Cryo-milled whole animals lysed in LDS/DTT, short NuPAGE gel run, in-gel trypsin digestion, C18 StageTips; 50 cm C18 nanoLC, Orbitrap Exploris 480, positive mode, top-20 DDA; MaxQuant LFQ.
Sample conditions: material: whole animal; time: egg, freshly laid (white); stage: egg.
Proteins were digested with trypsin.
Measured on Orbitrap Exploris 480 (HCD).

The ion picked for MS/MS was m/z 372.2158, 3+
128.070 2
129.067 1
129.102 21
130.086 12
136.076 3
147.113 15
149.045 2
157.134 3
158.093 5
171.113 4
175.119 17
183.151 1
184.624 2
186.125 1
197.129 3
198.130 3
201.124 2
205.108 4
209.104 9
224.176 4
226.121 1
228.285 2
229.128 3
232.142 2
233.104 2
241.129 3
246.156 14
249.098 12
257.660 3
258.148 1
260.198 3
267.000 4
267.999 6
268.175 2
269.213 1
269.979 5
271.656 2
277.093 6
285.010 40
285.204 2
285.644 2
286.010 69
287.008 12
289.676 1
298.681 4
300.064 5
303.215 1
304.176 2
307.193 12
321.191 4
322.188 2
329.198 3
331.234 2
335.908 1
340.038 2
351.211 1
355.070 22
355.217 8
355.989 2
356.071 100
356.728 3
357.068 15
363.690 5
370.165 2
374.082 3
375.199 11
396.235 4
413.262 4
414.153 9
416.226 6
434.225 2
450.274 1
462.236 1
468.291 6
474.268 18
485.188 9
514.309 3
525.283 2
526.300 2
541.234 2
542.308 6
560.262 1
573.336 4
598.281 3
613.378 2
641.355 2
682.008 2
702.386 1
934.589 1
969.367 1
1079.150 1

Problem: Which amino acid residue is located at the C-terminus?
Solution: Arginine (R)

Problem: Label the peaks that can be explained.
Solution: 158.093 is y1-17, 175.119 is y1, 198.130 is b3-18^2, 229.128 is y2-17, 246.156 is y2, 268.175 is b2-17, 271.656 is b4^2, 285.204 is b2, 321.191 is b5^2, 375.199 is y3, 396.235 is b3-17, 413.262 is b3, 474.268 is y4, 514.309 is a4, 525.283 is b4-17, 542.308 is b4, 573.336 is y5, 702.386 is y6

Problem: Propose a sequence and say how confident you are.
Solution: RKQEVVEAR [secure]